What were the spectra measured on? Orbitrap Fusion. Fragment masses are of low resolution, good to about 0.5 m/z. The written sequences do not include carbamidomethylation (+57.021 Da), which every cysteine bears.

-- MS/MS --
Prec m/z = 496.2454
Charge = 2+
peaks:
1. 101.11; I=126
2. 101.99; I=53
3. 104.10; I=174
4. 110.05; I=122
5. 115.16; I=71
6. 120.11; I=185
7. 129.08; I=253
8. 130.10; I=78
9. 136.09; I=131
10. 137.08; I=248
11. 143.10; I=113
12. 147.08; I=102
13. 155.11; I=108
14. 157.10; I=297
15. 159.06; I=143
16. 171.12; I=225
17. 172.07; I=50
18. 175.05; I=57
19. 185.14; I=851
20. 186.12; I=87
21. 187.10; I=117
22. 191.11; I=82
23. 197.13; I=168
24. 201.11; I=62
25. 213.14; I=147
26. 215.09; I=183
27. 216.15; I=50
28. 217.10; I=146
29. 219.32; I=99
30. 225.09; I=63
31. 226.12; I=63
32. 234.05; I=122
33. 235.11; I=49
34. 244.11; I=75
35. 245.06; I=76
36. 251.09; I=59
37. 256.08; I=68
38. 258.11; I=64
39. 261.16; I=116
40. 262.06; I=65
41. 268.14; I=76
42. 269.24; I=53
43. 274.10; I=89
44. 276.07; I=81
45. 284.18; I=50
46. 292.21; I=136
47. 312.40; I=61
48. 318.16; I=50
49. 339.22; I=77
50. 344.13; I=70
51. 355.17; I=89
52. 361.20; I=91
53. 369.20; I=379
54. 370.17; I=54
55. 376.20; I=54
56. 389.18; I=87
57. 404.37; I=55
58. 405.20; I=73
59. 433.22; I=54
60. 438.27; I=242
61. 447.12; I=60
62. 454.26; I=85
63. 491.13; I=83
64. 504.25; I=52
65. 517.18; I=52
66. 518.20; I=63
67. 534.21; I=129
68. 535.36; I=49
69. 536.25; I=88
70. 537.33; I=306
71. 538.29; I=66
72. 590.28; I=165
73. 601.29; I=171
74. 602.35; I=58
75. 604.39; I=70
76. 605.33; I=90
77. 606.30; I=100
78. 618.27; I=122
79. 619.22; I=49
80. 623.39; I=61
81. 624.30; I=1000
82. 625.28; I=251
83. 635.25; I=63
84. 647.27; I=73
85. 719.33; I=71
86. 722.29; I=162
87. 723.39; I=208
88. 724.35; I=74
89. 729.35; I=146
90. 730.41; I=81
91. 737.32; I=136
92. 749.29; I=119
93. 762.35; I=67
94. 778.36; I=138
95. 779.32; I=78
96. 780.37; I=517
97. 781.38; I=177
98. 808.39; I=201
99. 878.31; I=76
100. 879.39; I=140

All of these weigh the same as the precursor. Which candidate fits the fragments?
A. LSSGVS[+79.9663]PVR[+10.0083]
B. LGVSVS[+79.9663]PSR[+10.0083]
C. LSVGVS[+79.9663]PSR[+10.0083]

Pick B, LGVSVS[+79.9663]PSR[+10.0083]. The b and y ion matches total 5 for A, 11 for B and 9 for C.

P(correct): 98%
Matched peaks: 185.14 y1; 369.20 y3; 536.25 y4; 635.25 y5; 722.29 y6; 878.31 y8; 171.12 b2; 623.39 b6; 518.20 y4-18; 537.33 y5-98; 618.27 y5-17; 624.30 y6-98; 723.39 y7-98; 780.37 y8-98; 339.22 b4-18; 605.33 b6-18; 143.10 a2; 438.27 y4-98 or b5-18; 370.17 y3 iso1; 538.29 y5-98 iso1; 619.22 y5-17 iso1; 625.28 y6-98 iso1; 724.35 y7-98 iso1; 781.38 y8-98 iso1